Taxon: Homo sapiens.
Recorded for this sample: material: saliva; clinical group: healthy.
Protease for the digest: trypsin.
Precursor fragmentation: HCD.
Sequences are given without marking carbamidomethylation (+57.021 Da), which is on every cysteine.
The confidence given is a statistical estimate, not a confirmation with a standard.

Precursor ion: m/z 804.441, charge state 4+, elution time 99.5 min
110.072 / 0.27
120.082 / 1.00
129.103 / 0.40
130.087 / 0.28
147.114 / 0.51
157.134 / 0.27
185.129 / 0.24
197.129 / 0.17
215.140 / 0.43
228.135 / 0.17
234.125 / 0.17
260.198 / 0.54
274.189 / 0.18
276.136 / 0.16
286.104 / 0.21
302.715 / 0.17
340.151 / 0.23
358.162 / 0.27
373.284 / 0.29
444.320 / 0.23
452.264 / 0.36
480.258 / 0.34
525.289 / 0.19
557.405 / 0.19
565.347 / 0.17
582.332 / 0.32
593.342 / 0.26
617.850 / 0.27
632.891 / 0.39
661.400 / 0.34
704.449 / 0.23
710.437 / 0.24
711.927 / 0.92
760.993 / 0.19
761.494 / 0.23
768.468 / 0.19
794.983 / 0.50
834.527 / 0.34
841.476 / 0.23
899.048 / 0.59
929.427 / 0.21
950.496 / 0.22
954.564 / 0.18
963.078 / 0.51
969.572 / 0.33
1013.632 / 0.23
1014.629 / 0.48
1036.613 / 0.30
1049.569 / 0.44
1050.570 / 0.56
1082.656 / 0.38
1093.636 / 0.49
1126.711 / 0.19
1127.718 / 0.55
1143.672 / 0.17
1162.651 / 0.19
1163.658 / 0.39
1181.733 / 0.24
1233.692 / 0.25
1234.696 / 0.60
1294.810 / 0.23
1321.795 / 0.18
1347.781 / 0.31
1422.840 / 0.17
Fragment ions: 110.07 [imm. H] | 120.08 [imm. F] | 129.10 [y1-H2O] | 130.09 [y1-NH3] | 147.11 [y1] | 215.14 [a2] | 228.14 [int. GAV] | 340.15 [b3-H2O] | 358.16 [b3] | 704.45 [y13 2+] | 710.44 [y7] | 760.99 [y14 2+] | 761.49 [y14 2+ isotope] | 834.53 [y15 2+] | 841.48 [y8] | 899.05 [y16 2+] | 929.43 [b9] | 954.56 [y17-NH3 2+] | 963.08 [y17 2+] | 969.57 [y9] | 1036.61 [y18 2+] | 1082.66 [y10] | 1093.64 [y19 2+] | 1181.73 [y11] | 1294.81 [y12]
Candidates: {"ELDINTDGAVNFQEFLILVIKMGVAAHKK at M+1": "80%"}